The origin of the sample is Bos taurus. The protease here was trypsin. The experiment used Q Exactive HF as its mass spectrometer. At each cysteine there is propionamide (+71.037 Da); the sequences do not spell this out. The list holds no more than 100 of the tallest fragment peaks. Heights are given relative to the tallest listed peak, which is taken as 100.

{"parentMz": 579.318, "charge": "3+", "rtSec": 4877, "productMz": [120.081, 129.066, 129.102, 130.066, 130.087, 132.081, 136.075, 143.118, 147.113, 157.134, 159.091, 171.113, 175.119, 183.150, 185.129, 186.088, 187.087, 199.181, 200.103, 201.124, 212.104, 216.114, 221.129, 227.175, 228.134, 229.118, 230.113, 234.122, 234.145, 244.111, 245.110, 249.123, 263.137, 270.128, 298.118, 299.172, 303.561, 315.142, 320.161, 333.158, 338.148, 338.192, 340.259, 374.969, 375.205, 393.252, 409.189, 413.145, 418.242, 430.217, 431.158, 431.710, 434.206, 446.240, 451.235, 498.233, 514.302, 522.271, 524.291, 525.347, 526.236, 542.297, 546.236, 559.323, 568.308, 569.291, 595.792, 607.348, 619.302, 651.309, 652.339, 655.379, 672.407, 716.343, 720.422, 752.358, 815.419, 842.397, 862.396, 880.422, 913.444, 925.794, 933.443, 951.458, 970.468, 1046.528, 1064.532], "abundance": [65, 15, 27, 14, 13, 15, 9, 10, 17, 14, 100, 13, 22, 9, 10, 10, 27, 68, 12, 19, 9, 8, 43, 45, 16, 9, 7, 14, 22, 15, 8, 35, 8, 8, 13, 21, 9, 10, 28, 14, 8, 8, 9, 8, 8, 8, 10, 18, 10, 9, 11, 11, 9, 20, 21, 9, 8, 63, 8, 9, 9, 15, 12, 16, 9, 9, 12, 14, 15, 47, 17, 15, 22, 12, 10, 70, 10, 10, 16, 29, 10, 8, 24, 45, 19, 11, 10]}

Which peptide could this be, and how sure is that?
ILLANFLAQTEALM[Dioxidation]R
Conf.: fairly confident
Other candidates: nothing close

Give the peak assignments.
120.081	imm F
175.119	y(1)
199.181	a(2)
227.175	b(2)
299.172	LAN internal
333.158	ANF internal
338.148	y(2)
340.259	b(3)
375.205	NFL internal
431.710	y(7)-H2O++
434.206	y(3)-NH3
446.240	LANF internal
451.235	y(3)
522.271	y(4)
525.347	b(5)
651.309	y(5)
655.379	b(6)-NH3
672.407	b(6)
752.358	y(6)
862.396	y(7)-H2O
880.422	y(7)
933.443	y(8)-H2O
951.458	y(8)
1046.528	y(9)-H2O
1064.532	y(9)

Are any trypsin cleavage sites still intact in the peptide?
There are none.

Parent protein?
Glucose-6-phosphate isomerase (GPI, Q3ZBD7), residues 424 to 438.